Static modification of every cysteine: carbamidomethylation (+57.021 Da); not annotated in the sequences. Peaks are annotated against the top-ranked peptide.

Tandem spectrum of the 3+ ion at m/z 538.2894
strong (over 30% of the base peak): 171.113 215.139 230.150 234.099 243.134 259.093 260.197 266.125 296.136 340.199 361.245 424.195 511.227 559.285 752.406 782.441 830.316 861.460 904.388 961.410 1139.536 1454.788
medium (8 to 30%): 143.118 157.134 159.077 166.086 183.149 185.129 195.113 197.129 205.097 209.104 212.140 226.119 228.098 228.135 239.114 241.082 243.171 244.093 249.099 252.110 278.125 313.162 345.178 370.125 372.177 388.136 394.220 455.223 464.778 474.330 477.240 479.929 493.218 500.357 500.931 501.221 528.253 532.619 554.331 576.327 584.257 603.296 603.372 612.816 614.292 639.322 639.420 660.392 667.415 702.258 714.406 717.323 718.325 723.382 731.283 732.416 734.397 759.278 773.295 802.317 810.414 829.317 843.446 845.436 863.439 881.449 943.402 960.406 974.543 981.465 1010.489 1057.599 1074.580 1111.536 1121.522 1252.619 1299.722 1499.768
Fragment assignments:
260.197  y(2)
361.245  y(3)
474.330  y(4)
603.372  y(5)
732.416  y(6)
861.460  y(7)
974.543  y(8)
1454.788  y(12)
159.077  b(2)
296.136  b(3)
424.195  b(4)
511.227  b(5)
639.322  b(6)
752.406  b(7)
881.449  b(8)
1010.489  b(9)
1139.536  b(10)
1252.619  b(11)
243.171  y(2)-NH3
714.406  y(6)-H2O
843.446  y(7)-H2O
1299.722  y(11)-H2O
278.125  b(3)-H2O
493.218  b(5)-H2O
734.397  b(7)-H2O
863.439  b(8)-H2O
1121.522  b(10)-H2O
1111.536  a(10)
532.619  precursor-NH3+++
370.125  EEE-H2O internal
372.177  LEE internal
388.136  EEE internal
501.221  LEEE internal
Leading candidate: GTHQSKLEEELTKL
Est. probability: 99%
PTMs: none | Chemical formula: C69H117N19O25 | Theoretical neutral mass: 1611.8468 Da | From protein: HMG box domain-containing protein (swsn-3, Q9BL39) | Organism: Caenorhabditis elegans | Order not fixed by the main ion series: G1-T2, K13-L14

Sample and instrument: Derived from Caenorhabditis elegans. Experimental condition: strain: syp-4::ha(ie29); gfp::cosa-1(meIs8); genotype: HA-tagged SYP-4, GFP-tagged COSA-1; material: meiotic nuclei from germline; time: young adult (48 hours after L1); medium: peptone-enriched nematode growth medium with E. coli OP50; treatment: bait: anti-HA antibody (SYP-4::HA); extract: anti-HA immunoprecipitation, in-gel digestion. Proteins were proteolysed with chymotrypsin.